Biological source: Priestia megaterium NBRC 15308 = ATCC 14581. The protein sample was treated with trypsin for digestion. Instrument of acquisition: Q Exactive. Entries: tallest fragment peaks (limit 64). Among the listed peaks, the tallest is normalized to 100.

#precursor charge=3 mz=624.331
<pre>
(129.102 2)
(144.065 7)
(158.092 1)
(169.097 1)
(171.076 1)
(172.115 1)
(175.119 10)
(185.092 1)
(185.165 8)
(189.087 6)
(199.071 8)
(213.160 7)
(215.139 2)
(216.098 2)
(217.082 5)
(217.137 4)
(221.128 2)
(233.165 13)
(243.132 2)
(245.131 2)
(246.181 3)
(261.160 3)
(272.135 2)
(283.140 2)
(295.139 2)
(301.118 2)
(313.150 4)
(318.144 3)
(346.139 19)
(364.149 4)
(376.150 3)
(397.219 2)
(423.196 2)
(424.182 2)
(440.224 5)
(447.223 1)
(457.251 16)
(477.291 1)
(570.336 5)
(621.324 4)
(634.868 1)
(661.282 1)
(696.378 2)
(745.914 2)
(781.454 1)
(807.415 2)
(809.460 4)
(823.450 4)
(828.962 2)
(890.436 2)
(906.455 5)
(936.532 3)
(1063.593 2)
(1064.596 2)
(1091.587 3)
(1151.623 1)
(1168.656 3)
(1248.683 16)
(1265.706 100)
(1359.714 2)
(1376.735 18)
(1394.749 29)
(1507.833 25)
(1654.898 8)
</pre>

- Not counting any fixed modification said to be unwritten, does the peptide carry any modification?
  None.

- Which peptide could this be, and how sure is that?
  DTFIEPSQINRIPANR
Est. probability: 0.99

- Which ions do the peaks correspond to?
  [(1265.706, "y11"), (1394.749, "y12"), (1507.833, "y13"), (346.139, "b3-H2O"), (1376.735, "y12-H2O"), (1248.683, "y11-NH3"), (457.251, "y4"), (233.165, "internal FI-CO"), (175.119, "y1"), (1654.898, "y14"), (199.071, "b2-H2O"), (189.087, "a2"), (440.224, "y4-NH3"), (217.082, "b2"), (570.336, "y5"), (364.149, "b3"), (823.450, "y7-NH3"), (313.150, "internal PSQ"), (261.160, "internal FI"), (936.532, "y8-NH3"), (1168.656, "y10"), (216.098, "internal SQ"), (696.378, "internal PSQINR"), (295.139, "internal PSQ-H2O"), (1064.596, "y9-NH3"), (243.132, "internal IE"), (283.140, "internal PAN"), (272.135, "y2-NH3"), (215.139, "internal IE-CO"), (745.914, "y13-NH3++"), (158.092, "y1-NH3"), (185.092, "internal PS"), (1151.623, "y10-NH3"), (169.097, "internal PA")]

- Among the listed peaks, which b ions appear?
  b2 and b3.